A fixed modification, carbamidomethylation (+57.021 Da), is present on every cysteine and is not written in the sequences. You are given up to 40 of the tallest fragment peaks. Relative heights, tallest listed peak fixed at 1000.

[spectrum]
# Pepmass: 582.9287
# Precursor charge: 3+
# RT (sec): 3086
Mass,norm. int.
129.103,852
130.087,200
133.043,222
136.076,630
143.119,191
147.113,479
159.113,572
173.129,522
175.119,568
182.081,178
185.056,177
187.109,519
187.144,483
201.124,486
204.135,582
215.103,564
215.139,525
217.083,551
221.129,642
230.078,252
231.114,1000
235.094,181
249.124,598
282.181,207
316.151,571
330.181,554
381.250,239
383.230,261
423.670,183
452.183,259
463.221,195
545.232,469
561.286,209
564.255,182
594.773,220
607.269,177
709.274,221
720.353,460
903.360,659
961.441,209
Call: DNDTLVSVGHDCCVR (confident)
PTMs: only the fixed ones
Precursor mass error: +10.4 ppm
Cleavages seen: 7 of 14
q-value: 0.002
Protein's organism: Nematostella vectensis
Observed mass: 1745.764 Da
Peptide ends: one end was not made by the enzyme
Stretches of unproven order: D1-N2, D3-L5, S7-V8, D11-V14
Marked peaks:
ion	m/z
Imm-C(cam)	133.043
y1	175.119
b2	230.078
y6²⁺	423.670
y7²⁺	452.183
y9²⁺	545.232
y10²⁺	594.773
y5	709.274
y7	903.360

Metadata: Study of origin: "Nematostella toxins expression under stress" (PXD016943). The sample analysed here came from Nematostella vectensis. Recorded for this sample: material: whole polyps (3 females pooled); strain: North Carolina population; treatment: control (20 °C, normal conditions). The protease here was trypsin. The measurements used Q Exactive as the mass spectrometer and HCD for fragmentation.